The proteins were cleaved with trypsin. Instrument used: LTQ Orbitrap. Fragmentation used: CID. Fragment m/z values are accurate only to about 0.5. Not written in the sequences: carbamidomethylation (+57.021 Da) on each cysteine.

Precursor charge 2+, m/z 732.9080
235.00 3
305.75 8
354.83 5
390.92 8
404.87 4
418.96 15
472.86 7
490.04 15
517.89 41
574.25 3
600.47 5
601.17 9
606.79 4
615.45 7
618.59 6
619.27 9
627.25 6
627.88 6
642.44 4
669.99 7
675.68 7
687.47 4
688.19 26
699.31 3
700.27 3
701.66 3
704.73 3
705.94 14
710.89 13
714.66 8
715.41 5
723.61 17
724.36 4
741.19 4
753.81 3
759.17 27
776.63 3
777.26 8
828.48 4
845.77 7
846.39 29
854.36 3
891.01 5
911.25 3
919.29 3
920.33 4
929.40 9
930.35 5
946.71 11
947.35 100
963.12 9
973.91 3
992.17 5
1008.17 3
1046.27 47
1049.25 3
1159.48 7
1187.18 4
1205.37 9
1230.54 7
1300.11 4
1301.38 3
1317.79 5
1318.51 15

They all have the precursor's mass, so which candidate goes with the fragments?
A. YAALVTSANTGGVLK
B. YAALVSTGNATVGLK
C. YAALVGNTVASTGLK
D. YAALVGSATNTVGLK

A. Number of matched b and y ions: 23 for A, 15 for B, 14 for C and 13 for D.

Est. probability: 0.99
Labelled peaks: 574.25: y6 | 688.19: y7 | 759.17: y8 | 846.39: y9 | 947.35: y10 | 1046.27: y11 | 1159.48: y12 | 1230.54: y13 | 235.00: b2 | 305.75: b3 | 418.96: b4 | 517.89: b5 | 619.27: b6 | 705.94: b7 | 777.26: b8 | 992.17: b10 | 1049.25: b11 | 1205.37: b13 | 1318.51: b14 | 741.19: y8-H2O | 929.40: y10-H2O | 601.17: b6-H2O | 390.92: a4 | 490.04: a5 | 723.61: parent-H2O²⁺